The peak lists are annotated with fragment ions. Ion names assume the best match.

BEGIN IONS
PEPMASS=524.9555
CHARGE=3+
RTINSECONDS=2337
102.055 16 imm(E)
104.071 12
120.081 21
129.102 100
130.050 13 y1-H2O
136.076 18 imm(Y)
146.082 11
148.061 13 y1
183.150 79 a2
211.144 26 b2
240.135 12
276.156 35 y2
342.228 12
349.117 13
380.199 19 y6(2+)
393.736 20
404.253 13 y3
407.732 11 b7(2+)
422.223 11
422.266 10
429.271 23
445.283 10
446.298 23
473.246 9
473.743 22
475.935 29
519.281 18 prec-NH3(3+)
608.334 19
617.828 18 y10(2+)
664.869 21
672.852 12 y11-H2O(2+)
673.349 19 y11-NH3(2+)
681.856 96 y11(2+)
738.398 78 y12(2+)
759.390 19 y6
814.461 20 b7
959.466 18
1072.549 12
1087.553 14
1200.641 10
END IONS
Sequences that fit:
  PLQVRGYPEEKKE | 99%
Mods: none; Molecular formula: C70H113N19O22; Error: +8.8 ppm; Backbone bonds with an ion: 7 of 12; Protein: Chromogranin-A (CHGA, P10645); Position in protein: 408-420; Stretches of unproven order: V4-Y7, P8-E10

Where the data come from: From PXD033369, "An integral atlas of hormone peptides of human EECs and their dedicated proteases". The sample derives from Homo sapiens. No protease was used to prepare these peptides. Data acquired on Orbitrap Exploris 480.